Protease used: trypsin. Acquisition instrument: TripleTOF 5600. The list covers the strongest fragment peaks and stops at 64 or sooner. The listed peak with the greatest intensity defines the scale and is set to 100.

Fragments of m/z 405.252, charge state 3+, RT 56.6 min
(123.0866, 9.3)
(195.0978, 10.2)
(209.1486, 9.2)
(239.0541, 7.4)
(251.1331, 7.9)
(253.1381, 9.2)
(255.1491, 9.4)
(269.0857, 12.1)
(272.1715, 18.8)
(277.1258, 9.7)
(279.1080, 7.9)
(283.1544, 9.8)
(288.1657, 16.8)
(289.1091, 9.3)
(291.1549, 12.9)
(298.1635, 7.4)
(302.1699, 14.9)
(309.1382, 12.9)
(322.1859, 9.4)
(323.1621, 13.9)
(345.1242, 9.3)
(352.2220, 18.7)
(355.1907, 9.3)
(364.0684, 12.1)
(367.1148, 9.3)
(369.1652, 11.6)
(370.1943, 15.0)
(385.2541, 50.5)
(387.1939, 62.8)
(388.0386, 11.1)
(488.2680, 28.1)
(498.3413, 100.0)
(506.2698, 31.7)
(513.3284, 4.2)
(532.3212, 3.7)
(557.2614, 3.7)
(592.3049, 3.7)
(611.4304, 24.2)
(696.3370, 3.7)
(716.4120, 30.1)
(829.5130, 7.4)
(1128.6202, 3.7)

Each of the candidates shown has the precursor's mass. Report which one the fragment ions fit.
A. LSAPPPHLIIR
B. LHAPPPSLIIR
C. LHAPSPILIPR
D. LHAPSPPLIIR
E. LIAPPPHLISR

It's C: LHAPSPILIPR.

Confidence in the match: confident
Fragment matches:
m/z 498.3413: y4
m/z 385.2541: y3
m/z 506.2698: b5
m/z 716.4120: b7
m/z 488.2680: b5-H2O
m/z 611.4304: y5
m/z 272.1715: y2
m/z 302.1699: b6^2
m/z 255.1491: y2-NH3
m/z 322.1859: b3